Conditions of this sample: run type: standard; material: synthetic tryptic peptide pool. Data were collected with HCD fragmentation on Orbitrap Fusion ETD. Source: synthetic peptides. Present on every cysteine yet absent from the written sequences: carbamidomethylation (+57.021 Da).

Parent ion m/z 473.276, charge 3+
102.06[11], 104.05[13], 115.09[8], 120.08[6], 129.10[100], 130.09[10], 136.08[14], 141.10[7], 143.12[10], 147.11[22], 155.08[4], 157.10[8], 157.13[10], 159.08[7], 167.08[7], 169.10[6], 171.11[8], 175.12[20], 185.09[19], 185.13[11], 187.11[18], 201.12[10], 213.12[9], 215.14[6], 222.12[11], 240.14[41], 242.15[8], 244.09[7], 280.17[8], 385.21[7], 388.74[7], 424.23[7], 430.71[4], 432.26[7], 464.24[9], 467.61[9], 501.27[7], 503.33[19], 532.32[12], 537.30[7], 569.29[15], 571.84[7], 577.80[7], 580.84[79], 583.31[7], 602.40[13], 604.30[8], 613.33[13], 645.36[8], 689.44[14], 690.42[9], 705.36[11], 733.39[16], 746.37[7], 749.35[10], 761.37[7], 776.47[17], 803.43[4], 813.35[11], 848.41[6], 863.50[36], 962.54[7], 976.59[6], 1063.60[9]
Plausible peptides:
1) EKPSISSSVSRLK [0.99]
Elemental formula: C60H108N18O21
Share of listed intensity explained: 60%
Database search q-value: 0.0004
Fragment annotation: {"a1": 102.06, "y1-H2O": 129.10, "y1-NH3": 130.09, "y1": 147.11, "int PS-CO": 157.10, "int PS-H2O": 167.08, "b3-H2O²⁺": 169.10, "int PS": 185.09, "int SV": 187.11, "int SI": 201.12, "b2-H2O": 240.14, "int PSIS": 385.21, "y7²⁺": 388.74, "b4-H2O": 424.23, "y8²⁺": 432.26, "parent-NH3³⁺": 467.61, "y4": 503.33, "y10²⁺": 532.32, "b5-H2O": 537.30, "y11-H2O²⁺": 571.84, "y11²⁺": 580.84, "y5": 602.40, "y6": 689.44, "y7": 776.47, "y8": 863.50, "y9": 976.59, "y10": 1063.60}